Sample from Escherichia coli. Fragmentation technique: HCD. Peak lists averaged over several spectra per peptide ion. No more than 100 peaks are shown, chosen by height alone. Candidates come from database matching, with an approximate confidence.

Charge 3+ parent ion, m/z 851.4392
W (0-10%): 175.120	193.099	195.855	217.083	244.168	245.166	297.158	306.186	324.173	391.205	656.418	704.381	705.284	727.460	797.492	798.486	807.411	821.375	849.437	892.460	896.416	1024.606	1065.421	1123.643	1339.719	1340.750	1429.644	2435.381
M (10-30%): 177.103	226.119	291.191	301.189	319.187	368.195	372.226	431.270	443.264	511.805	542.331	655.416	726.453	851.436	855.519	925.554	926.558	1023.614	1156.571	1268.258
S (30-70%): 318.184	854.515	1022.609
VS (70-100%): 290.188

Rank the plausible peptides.
[+57.0215]-LFIDNFDKYTDTPAGAALVAAGPK [high, 99%]

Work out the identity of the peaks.
m/z 217.083: int. TD
m/z 226.119: int. PAG
m/z 244.168: y2
m/z 290.188: a2
m/z 291.191: a2 iso1
m/z 297.158: int. PAGA
m/z 301.189: y3
m/z 318.184: b2
m/z 319.187: b2 iso1
m/z 368.195: int. PAGAA
m/z 372.226: y4
m/z 391.205: int. FDK
m/z 431.270: b3
m/z 443.264: y5
m/z 511.805: y12++
m/z 542.331: y6
m/z 655.416: y7
m/z 656.418: y7 iso1
m/z 726.453: y8
m/z 727.460: y8 iso1
m/z 797.492: y9
m/z 798.486: y9 iso1
m/z 807.411: b6
m/z 851.436: parent+++
m/z 854.515: y10
m/z 855.519: y10 iso1
m/z 925.554: y11
m/z 926.558: y11 iso1
m/z 1022.609: y12
m/z 1023.614: y12 iso1
m/z 1024.606: y12 iso2
m/z 1123.643: y13
m/z 1339.719: y15
m/z 1429.644: b11

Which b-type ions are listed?
b2, b3, b6 and b11.

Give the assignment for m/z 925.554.
m/z 925.554 is due to y11, that is, the last 11 residues (AGAALVAAGPK), charge 1+.

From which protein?
Phosphoenolpyruvate carboxykinase (ATP) (pckA, P22259), residues 516 to 539.